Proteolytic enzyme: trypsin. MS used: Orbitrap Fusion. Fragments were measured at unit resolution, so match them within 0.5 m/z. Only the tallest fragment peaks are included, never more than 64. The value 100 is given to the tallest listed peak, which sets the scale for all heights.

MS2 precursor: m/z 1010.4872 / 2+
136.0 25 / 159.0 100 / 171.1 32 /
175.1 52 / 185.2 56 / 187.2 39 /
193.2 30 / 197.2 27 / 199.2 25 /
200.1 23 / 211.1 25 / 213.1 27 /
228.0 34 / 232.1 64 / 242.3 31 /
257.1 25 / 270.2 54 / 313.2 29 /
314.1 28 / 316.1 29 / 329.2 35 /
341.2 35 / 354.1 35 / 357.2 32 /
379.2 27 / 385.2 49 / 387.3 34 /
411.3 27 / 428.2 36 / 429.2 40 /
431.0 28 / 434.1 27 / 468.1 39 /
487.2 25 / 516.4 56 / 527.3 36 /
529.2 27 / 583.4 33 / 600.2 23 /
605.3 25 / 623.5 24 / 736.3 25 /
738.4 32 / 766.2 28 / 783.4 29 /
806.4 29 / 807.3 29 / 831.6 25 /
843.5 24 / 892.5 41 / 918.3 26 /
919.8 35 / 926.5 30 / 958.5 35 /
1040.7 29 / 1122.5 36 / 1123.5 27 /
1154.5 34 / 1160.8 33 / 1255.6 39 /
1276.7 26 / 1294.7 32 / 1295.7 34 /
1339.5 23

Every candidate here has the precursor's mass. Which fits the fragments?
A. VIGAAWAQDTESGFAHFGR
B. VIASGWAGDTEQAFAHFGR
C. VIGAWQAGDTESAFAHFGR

C, namely VIGAWQAGDTESAFAHFGR. Counting the matched b and y ions gives 7 for A, 7 for B and 12 for C.

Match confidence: very strong
Identified fragments:
159.0  Imm-W
175.1  y1
185.2  a2
213.1  b2
232.1  y2
242.3  a3
270.2  b3
313.2  a4
341.2  b4
379.2  y3
516.4  y4
527.3  b5
783.4  b8
831.6  y15-H2O++
892.5  y8
1122.5  y10
1123.5  y10 iso1
1294.7  y12